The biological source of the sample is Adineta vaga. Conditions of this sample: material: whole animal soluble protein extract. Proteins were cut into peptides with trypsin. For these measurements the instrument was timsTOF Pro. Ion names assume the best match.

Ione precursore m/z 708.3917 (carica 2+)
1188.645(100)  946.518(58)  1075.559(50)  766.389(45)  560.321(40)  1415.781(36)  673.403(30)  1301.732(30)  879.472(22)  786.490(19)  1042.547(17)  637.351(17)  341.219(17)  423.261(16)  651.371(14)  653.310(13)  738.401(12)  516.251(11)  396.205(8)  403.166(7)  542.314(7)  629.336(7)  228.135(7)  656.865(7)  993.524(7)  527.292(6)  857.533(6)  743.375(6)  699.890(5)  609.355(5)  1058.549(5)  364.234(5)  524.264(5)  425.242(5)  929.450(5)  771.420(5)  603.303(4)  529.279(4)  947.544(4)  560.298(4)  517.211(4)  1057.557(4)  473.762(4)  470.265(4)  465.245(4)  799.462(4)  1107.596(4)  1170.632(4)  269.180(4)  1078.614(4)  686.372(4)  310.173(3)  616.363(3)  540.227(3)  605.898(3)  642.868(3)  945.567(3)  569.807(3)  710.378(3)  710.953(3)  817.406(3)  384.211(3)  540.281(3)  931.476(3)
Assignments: y9 (1188.645), y7 (946.518), y8 (1075.559), y4 (560.321), p (1415.781), y5 (673.403), y10 (1301.732), y6 (786.490), b3 (341.219), y3 (423.261), y10(2+) (651.371), ILEC[Carbamidomethyl] internal (516.251), LEC[Carbamidomethyl] internal (403.166), y4-18 (542.314), b2 (228.135), b8 (993.524), b6 (743.375), y8-17 (1058.549), IIH internal (364.234), C[Carbamidomethyl]IIH internal (524.264), y8-18(2+) (529.279), y8-18 (1057.557), y7(2+) (473.762), b4 (470.265), y7-17(2+) (465.245), y9-18 (1170.632), y2 (310.173)
Top candidate: NILEC[Carbamidomethyl]IIHLYK
Estimated probability: 99%
Mods: carbamidomethylation on C5
Formula: C65H106N16O17S
Calculated mass: 1414.7643 Da
Precursor mass error: +3.2 ppm
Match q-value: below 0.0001
Measured neutral mass: 1414.769 Da